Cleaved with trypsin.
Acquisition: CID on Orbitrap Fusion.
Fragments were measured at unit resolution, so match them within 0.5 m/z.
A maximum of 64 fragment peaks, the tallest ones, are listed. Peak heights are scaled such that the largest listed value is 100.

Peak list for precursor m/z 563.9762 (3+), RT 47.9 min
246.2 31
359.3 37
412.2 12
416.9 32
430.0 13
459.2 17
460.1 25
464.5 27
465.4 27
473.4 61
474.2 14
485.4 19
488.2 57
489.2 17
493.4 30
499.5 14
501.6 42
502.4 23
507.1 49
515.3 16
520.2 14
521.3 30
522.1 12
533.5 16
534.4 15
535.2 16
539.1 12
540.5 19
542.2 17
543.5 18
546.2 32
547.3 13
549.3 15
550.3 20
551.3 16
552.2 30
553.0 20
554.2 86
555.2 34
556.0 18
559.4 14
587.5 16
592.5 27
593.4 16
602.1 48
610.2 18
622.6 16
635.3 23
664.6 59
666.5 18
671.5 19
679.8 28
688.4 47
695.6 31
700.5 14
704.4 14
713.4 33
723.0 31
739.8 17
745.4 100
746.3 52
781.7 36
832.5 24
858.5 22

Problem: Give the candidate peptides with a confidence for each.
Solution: GAYNKVAQLGEAELAR
Confidence in the match: very high
Could also be: none close

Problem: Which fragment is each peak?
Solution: 745.4 is y7 | 473.4 is b9++ | 488.2 is y4 | 746.3 is y7 M+1 | 602.1 is b12++ | 688.4 is y6 | 501.6 is b10++ | 359.3 is y3 | 781.7 is y14++ | 416.9 is b8++ | 246.2 is y2 | 723.0 is b14++ | 832.5 is b8 | 858.5 is y8 | 666.5 is b13++ | 489.2 is y4 M+1 | 704.4 is b7 | 559.4 is y5 | 430.0 is y8++

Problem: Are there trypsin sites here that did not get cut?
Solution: The count is 1, after K5.

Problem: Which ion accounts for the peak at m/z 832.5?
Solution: Assignment for m/z 832.5: b8, i.e. the first 8 residues (GAYNKVAQ), charge 1+.

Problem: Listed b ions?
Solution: b7, b8, b9, b10, b12, b13 and b14.

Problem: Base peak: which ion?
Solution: The ion y7 accounts for m/z 745.4: the last 7 residues (GEAELAR), charge 1+.